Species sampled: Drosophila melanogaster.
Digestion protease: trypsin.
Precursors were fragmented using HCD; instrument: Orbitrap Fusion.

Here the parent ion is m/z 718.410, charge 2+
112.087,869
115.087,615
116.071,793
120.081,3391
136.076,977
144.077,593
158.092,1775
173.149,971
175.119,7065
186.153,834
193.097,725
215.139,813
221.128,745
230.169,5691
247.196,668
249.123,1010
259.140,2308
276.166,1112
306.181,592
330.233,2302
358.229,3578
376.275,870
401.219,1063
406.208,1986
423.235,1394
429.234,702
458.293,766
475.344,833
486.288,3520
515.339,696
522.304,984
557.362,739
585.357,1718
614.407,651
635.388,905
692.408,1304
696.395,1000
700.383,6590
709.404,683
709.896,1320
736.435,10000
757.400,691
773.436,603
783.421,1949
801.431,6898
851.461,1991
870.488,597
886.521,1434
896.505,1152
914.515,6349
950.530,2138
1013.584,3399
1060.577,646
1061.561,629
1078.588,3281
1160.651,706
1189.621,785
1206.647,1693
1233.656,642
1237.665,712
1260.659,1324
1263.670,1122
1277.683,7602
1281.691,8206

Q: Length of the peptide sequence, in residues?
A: The peptide is 10 residues long.

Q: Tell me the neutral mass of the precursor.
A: 1434.805 Da, found by subtracting 1.00728 from the m/z and multiplying the difference by 2.

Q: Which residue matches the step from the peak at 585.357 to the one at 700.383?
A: The gap is 115.026, which matches aspartate (D), residue mass 115.027.

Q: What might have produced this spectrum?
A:
* (+229.16)-QQVDTLVFTR (0.99)

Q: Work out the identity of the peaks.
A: Imm-R-NH3 112.087, Imm-F 120.081, y1-NH3 158.092, y1 175.119, internal-TL 215.139, internal-FT-CO 221.128, intact tag 230.169, internal-FT 249.123, y2-NH3 259.140, y2 276.166, a1 330.233, b1 358.229, y3-NH3 406.208, y3 423.235, internal-VDTL 429.234, a2 458.293, b2 486.288, y4 522.304, a3 557.362, b3 585.357, y5 635.388, b4 700.383, precursor-H2O²⁺ 709.404, precursor-NH3²⁺ 709.896, y6 736.435, a5 773.436, b5-H2O 783.421, b5 801.431, y7 851.461, a6 886.521, b6-H2O 896.505, b6 914.515, y8 950.530, b7 1013.584, y9-H2O 1060.577, y9-NH3 1061.561, y9 1078.588, b8 1160.651

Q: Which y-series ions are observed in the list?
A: y1, y2, y3, y4, y5, y6, y7, y8 and y9.